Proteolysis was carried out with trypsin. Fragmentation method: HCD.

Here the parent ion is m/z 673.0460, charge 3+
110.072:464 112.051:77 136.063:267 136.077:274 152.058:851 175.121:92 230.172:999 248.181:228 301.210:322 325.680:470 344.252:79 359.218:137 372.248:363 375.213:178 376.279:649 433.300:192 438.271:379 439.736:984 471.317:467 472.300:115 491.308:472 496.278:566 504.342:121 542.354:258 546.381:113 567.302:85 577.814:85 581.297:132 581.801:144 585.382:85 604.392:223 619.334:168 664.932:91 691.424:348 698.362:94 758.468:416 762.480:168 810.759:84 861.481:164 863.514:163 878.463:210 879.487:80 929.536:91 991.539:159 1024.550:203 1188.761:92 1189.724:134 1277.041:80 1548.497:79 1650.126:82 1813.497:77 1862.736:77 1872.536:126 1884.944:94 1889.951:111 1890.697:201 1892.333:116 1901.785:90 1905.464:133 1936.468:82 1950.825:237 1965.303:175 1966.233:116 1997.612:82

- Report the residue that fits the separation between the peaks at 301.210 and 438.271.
  Gap 137.061: histidine (H), residue mass 137.059.

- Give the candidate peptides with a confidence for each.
  - (tmt)-AHPDVELYTASIDK(tmt) | 0.99

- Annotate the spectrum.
  230.172 whole tag, 439.736 b6(2+), 376.279 y1, 496.278 b7(2+), 491.308 y2, 325.680 b4(2+), 110.072 Imm-H, 438.271 b2, 691.424 y4, 301.210 b1, 136.077 Imm-Y, 604.392 y3, 878.463 b6, 375.213 b5(2+), 619.334 b9-18(2+), 863.514 y6, 698.362 b11-18(2+), 577.814 b8(2+)